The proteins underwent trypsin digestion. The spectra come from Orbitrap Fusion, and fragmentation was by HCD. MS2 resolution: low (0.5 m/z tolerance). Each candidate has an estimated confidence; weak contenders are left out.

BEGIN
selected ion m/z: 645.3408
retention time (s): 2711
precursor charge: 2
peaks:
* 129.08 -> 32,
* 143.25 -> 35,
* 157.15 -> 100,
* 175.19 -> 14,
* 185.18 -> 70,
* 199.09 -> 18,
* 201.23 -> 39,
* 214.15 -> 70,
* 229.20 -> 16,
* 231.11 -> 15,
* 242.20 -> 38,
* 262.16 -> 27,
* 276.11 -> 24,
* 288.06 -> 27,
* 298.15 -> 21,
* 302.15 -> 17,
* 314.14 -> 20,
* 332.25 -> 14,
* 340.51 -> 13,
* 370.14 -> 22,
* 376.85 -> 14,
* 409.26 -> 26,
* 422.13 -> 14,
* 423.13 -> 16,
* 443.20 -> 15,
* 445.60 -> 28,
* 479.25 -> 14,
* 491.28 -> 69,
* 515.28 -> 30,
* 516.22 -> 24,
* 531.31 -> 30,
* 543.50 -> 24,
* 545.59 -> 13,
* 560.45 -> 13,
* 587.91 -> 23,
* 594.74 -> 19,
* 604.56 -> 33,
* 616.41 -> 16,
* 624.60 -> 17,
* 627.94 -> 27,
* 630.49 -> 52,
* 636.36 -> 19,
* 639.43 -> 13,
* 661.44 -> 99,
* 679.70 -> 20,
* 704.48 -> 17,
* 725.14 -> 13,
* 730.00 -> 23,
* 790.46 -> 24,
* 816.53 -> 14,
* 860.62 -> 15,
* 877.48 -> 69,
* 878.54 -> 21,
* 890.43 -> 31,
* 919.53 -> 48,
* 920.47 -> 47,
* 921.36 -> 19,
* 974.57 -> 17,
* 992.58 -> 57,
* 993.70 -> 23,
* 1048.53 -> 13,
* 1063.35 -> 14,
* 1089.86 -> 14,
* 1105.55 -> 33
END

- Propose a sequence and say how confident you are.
  AILDSEGITQSR
Conf.: very high, 99%
Alternative assignments: none found

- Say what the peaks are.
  {"a2+ or y1-H2O+": 157.15, "y6+": 661.44, "b2+": 185.18, "y4+": 491.28, "y8+": 877.48, "y9+": 992.58, "y10+": 1105.55, "y5+": 604.56, "y2+": 262.16, "y7+": 790.46, "y9+ isotope": 993.70, "b3+": 298.15, "y8+ isotope": 878.54, "precursor-H2O++": 636.36, "y1+": 175.19}